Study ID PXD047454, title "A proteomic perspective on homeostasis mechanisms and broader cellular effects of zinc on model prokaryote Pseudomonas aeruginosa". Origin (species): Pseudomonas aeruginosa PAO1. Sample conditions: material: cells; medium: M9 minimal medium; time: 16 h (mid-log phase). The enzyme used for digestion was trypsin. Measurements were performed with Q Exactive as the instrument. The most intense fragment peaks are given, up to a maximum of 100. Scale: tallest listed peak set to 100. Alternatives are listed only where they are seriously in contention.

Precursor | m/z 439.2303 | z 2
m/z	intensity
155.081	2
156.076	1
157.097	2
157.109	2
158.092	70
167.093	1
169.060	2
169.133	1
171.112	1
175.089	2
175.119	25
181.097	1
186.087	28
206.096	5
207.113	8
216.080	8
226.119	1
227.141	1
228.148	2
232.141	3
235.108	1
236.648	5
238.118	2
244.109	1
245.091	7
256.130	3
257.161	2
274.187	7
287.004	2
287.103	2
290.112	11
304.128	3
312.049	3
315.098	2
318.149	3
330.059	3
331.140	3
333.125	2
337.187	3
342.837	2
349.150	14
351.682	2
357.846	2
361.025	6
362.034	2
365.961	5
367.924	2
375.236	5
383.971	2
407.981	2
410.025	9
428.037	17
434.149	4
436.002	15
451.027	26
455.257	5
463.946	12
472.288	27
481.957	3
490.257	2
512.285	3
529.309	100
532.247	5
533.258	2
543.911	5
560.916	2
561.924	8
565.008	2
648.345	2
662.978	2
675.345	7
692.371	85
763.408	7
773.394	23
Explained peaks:
175.119: y1
274.187: y2
375.236: y3
472.288: y4
236.648: y4++
529.309: y5
692.371: y6
763.408: y7
186.087: b2
349.150: b3
157.109: y1-H2O
257.161: y2-NH3
455.257: y4-NH3
512.285: y5-NH3
675.345: y6-NH3
169.060: b2-NH3
331.140: b3-H2O
158.092: a2
155.081: internal GP
207.113: internal AY-CO
235.108: internal AY
238.118: internal GPT-H2O
256.130: internal GPT
Sequences that fit:
1) NAYGPTVR: 99%
Modified residues: none
Precursor error: +0.8 ppm
Share of listed intensity explained: 64%
Backbone bonds with an ion: 7 of 7
From protein: LPS-assembly lipoprotein LptE (lptE, Q9HX32)
Protein positions: 43-50
Taxon: Pseudomonas aeruginosa
Measured neutral mass: 876.446 Da
Order not fixed by the main ion series: none